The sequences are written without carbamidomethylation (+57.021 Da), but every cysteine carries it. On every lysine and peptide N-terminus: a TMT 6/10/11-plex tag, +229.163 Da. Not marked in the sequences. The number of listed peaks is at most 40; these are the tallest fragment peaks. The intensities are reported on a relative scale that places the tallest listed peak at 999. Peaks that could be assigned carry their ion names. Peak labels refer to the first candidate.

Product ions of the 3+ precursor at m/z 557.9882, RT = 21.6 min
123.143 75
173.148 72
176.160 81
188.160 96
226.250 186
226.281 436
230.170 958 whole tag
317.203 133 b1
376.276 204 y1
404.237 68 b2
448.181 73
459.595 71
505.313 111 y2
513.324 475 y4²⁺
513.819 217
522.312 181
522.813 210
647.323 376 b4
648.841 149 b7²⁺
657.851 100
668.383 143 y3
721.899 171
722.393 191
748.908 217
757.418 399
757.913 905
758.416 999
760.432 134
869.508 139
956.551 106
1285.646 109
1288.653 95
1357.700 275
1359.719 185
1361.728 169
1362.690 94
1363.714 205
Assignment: SSQDKYEK 99%
Mods: only the fixed ones; Formula: C65[13C]12H125N14[15N]3O23; Intensity explained: 30%; From protein: Protein POLR1D, isoform 2 (POLR1D, P0DPB5); Organism: Homo sapiens; Neutral mass: 1670.943 Da

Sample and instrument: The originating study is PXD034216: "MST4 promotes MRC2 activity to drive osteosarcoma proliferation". The sample was prepared from Homo sapiens. Conditions of this sample: strain: SaOS-2; material: osteosarcoma cells; tmt mix: MST4 overexpression and empty vector control, three replicates each. Protein digestion was performed with trypsin. Which instrument and fragmentation? Orbitrap Fusion and HCD.